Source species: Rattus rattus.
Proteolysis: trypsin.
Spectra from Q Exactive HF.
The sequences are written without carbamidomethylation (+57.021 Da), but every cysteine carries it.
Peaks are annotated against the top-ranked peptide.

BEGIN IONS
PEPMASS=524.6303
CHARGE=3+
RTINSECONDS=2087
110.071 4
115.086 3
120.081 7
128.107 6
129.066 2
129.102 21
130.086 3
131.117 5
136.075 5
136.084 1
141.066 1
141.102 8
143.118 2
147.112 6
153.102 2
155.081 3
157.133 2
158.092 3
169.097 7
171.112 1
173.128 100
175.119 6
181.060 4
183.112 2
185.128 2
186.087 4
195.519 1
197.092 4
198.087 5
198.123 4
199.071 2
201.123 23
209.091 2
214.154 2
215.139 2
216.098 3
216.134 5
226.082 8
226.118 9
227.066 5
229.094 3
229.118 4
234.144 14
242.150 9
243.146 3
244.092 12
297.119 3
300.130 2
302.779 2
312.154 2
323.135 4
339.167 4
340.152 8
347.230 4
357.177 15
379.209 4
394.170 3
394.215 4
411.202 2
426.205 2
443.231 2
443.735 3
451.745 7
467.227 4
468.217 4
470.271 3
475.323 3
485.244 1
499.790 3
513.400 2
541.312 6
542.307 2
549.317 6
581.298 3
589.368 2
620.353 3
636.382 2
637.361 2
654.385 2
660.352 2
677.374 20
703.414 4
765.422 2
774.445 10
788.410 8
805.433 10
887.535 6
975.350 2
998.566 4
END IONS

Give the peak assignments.
147.112 (y1), 234.144 (y2), 347.230 (y3), 475.323 (y4), 589.368 (y5), 703.414 (y6), 774.445 (y7), 887.535 (y8), 201.123 (b2), 129.102 (y1-18), 130.086 (y1-17), 216.134 (y2-18), 379.209 (y7-17^2), 998.566 (y9-17), 499.790 (y9-17^2), 677.374 (y12-18^2), 183.112 (b2-18), 312.154 (b3-17), 426.205 (b4-18), 173.128 (a2), 157.133 (int LA-28), 158.092 (int AN-28), 185.128 (int LA), 186.087 (int AN), 214.154 (int LQ-28), 216.098 (int QD-28), 229.094 (int NN), 229.118 (int DL), 242.150 (int LQ), 243.146 (int NK), 244.092 (int QD), 300.130 (int ANN), 357.177 (int LQD), 470.271 (int NNKI)

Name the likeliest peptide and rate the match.
SLQDLQLANNKISK, probability 99%

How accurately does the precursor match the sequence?
Against the calculated m/z of 524.6299, the error is +0.8 ppm.

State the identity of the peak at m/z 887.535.
m/z 887.535 is due to y8, that is, the last 8 residues (LANNKISK), charge 1+.

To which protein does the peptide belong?
Lumican (Lum, P51886, Rattus norvegicus), residues 138 to 151.

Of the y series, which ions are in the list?
y1, y2, y3, y4, y5, y6, y7 and y8.